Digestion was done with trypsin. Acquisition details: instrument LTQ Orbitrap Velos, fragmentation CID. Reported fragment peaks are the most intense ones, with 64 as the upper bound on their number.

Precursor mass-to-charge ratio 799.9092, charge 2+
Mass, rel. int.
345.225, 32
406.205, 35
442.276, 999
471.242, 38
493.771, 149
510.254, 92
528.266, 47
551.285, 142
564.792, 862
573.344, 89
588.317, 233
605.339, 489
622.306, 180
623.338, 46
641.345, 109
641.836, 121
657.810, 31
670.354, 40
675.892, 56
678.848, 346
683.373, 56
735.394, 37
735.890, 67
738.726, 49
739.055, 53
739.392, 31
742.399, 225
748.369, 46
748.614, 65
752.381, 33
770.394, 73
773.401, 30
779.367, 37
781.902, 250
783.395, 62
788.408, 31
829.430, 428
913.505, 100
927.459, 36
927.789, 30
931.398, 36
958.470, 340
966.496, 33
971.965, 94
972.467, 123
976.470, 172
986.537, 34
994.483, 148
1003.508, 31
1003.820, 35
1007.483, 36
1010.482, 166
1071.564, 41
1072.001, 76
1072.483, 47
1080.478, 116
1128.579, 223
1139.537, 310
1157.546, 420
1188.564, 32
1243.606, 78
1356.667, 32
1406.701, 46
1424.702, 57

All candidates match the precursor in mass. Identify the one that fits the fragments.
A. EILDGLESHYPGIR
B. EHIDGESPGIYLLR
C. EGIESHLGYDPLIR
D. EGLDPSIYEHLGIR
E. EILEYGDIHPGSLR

A, i.e. EILDGLESHYPGIR. Matched fragment ions of the b and y series: 20 for A, 2 for B, 2 for C, 3 for D and 6 for E.

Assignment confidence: almost certain, 99%
Explained peaks:
* 442.276 = y4
* 564.792 = y10^2+
* 605.339 = y5
* 829.430 = y7
* 1157.546 = b10
* 678.848 = y12^2+
* 958.470 = y8
* 1139.537 = b10-H2O
* 588.317 = y5-NH3
* 742.399 = y6
* 1128.579 = y10
* 622.306 = y11^2+
* 976.470 = b9-H2O
* 994.483 = b9
* 641.345 = b6
* 510.254 = b5-H2O
* 1243.606 = y11
* 770.394 = b7
* 1424.702 = b13
* 528.266 = b5
* 1406.701 = b13-H2O
* 623.338 = b6-H2O
* 1071.564 = y9
* 471.242 = b4
* 735.394 = y13^2+
* 752.381 = b7-H2O
* 345.225 = y3